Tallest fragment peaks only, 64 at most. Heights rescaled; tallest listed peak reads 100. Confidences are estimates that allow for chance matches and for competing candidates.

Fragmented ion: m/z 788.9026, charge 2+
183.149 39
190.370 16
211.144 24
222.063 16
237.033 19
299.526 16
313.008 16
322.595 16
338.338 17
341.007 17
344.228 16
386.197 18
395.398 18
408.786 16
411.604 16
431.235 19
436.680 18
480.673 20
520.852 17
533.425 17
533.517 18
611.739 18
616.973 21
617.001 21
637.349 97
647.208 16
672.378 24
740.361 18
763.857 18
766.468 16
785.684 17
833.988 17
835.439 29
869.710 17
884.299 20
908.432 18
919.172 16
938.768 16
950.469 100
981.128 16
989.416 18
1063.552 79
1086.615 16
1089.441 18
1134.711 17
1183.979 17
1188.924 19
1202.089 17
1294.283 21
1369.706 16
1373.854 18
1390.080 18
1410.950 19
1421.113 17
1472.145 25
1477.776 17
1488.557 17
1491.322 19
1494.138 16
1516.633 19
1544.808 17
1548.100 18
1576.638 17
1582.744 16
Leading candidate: SDTPILDYQLQQR (prob. 99%)
Chemical formula: C68H109N19O24
Share of listed intensity explained: 25%
Backbone bonds with an ion: 6 of 12
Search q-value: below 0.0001
Protein's organism: Chlamydomonas reinhardtii
Labelled peaks:
183.149 39 ?
190.370 16 ?
211.144 24 ?
222.063 16 ?
237.033 19 ?
299.526 16 ?
313.008 16 ?
322.595 16 ?
338.338 17 ?
341.007 17 ?
344.228 16 ?
386.197 18 ?
395.398 18 ?
408.786 16 ?
411.604 16 ?
431.235 19 y3
436.680 18 ?
480.673 20 ?
520.852 17 ?
533.425 17 ?
533.517 18 ?
611.739 18 ?
616.973 21 ?
617.001 21 ?
637.349 97 y10++
647.208 16 ?
672.378 24 y5
740.361 18 ?
763.857 18 ?
766.468 16 ?
785.684 17 ?
833.988 17 ?
835.439 29 y6
869.710 17 ?
884.299 20 ?
908.432 18 ?
919.172 16 ?
938.768 16 ?
950.469 100 y7
981.128 16 ?
989.416 18 ?
1063.552 79 y8
1086.615 16 ?
1089.441 18 ?
1134.711 17 ?
1183.979 17 ?
1188.924 19 ?
1202.089 17 ?
1294.283 21 ?
1369.706 16 ?
1373.854 18 ?
1390.080 18 ?
1410.950 19 ?
1421.113 17 ?
1472.145 25 ?
1477.776 17 ?
1488.557 17 ?
1491.322 19 ?
1494.138 16 ?
1516.633 19 ?
1544.808 17 ?
1548.100 18 ?
1576.638 17 ?
1582.744 16 ?

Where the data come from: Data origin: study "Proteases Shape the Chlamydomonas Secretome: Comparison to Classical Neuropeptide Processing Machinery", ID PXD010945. Species of origin: Chlamydomonas reinhardtii. The digestion used trypsin. MS instrument: Orbitrap Fusion.